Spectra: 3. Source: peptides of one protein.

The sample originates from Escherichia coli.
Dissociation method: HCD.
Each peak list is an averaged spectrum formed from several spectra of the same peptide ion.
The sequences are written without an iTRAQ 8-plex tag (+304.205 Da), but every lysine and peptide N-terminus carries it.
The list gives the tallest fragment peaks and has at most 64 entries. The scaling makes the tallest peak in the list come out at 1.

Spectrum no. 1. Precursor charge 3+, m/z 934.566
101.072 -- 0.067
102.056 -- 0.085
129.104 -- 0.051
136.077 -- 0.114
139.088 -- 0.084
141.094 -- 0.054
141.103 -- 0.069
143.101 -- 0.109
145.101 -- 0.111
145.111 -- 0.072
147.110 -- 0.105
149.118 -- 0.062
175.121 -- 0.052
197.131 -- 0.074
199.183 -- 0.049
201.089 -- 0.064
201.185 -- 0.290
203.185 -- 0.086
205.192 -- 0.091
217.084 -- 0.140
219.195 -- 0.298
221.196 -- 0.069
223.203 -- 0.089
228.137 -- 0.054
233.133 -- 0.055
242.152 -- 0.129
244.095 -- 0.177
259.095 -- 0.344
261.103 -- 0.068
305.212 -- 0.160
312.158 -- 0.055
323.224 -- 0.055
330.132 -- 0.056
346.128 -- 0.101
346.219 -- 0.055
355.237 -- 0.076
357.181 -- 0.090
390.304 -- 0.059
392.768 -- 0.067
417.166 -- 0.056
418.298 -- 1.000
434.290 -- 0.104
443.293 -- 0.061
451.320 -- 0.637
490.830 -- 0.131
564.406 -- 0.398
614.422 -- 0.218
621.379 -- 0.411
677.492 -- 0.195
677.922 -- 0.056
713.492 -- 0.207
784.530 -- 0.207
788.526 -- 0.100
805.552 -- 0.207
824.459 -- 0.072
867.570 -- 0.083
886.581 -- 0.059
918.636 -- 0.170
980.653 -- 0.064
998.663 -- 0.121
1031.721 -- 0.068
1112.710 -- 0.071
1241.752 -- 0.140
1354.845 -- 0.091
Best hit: LPVVATLNELSEEALIQILK 99%
Explained peaks:
m/z 418.298: b1
m/z 451.320: y1
m/z 564.406: y2
m/z 259.095: int EE
m/z 614.422: b3
m/z 784.530: b5
m/z 805.552: y4
m/z 713.492: b4
m/z 677.492: y3
m/z 244.095: int NE
m/z 918.636: y5
m/z 305.212: cleaved tag
m/z 1241.752: b9
m/z 217.084: int SE
m/z 242.152: int IQ
m/z 998.663: b7
m/z 434.290: y1-NH3
m/z 346.128: int SEE
m/z 788.526: y4-NH3
m/z 1354.845: b10
m/z 357.181: int LNE
m/z 102.056: Imm-E
m/z 867.570: b6-H2O
m/z 355.237: int LIQ
m/z 197.131: int PV
m/z 1112.710: b8
m/z 1031.721: y6
m/z 101.072: Imm-Q
m/z 201.089: int EA
m/z 980.653: b7-H2O
m/z 390.304: a1
m/z 417.166: int SEEA
m/z 330.132: int EEA
m/z 228.137: int LN

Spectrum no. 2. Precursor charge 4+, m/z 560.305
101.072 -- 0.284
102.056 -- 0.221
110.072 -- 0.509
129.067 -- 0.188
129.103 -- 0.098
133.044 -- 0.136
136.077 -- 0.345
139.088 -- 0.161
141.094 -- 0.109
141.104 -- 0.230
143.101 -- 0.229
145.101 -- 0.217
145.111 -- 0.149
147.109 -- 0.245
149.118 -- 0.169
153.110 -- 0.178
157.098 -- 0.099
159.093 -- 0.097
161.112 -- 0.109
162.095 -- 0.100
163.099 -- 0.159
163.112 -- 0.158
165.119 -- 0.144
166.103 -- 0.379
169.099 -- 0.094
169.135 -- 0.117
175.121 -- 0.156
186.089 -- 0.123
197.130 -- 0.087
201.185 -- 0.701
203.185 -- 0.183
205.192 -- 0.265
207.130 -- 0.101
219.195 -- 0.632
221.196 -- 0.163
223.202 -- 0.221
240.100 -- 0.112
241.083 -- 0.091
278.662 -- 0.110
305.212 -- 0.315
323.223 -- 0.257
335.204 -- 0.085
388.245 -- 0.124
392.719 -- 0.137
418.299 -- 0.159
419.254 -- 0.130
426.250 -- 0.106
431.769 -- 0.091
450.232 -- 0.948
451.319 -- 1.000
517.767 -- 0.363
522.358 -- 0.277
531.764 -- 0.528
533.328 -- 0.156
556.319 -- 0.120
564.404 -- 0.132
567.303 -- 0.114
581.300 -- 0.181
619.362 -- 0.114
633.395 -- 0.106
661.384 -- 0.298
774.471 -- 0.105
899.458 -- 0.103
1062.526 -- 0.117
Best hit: NHLDDYVIGQEQAK 99%
Explained peaks:
m/z 451.319: y1
m/z 450.232: b5^2
m/z 531.764: b6^2
m/z 110.072: Imm-H
m/z 136.077: Imm-Y
m/z 305.212: cleaved tag
m/z 661.384: y9-H2O^2
m/z 101.072: Imm-Q
m/z 522.358: y2
m/z 102.056: Imm-E
m/z 581.300: b7^2
m/z 392.719: b4^2
m/z 419.254: b1
m/z 556.319: b2
m/z 1062.526: b6
m/z 278.662: b2^2
m/z 633.395: y3-NH3
m/z 899.458: b5
m/z 335.204: b3^2

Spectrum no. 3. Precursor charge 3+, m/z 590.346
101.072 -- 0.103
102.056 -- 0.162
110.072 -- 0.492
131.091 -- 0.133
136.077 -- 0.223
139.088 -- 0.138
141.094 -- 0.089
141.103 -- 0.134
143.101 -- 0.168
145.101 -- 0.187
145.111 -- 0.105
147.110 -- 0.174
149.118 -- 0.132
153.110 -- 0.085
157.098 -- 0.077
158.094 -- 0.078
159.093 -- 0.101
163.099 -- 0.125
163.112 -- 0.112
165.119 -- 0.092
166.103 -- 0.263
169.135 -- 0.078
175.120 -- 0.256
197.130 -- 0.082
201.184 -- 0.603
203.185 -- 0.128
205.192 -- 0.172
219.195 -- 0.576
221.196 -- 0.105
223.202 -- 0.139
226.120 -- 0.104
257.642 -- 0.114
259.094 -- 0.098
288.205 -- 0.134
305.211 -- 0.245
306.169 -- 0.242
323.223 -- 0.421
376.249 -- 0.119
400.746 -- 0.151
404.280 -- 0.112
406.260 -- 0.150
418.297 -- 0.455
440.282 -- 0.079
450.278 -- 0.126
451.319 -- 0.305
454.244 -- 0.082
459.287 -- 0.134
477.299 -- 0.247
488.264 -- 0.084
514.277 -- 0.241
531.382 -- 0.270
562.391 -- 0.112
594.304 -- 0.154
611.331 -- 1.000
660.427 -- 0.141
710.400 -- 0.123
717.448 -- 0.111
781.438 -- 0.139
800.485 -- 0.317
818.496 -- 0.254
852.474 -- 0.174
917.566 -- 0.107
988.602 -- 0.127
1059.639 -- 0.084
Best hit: LIEGTVAAVPPQGGR 99%
Explained peaks:
m/z 611.331: y6
m/z 418.297: b1
m/z 800.485: b5-H2O
m/z 531.382: b2
m/z 175.120: y1
m/z 818.496: b5
m/z 305.211: cleaved tag
m/z 306.169: y6^2
m/z 514.277: y5
m/z 852.474: y9
m/z 102.056: Imm-E
m/z 594.304: y6-NH3
m/z 660.427: b3
m/z 781.438: y8
m/z 988.602: b7
m/z 710.400: y7
m/z 257.642: y5^2
m/z 717.448: b4
m/z 917.566: b6
m/z 101.072: Imm-Q
m/z 1059.639: b8
m/z 158.094: y1-NH3

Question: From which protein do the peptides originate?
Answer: ATP-dependent Clp protease ATP-binding subunit ClpX (clpX, P0A6H1).

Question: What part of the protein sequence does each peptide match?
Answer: NHLDDYVIGQEQAK (72-85), LIEGTVAAVPPQGGR (214-228), LPVVATLNELSEEALIQILK (308-327).

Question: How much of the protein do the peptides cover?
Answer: Covered residues: 49/424 (12%).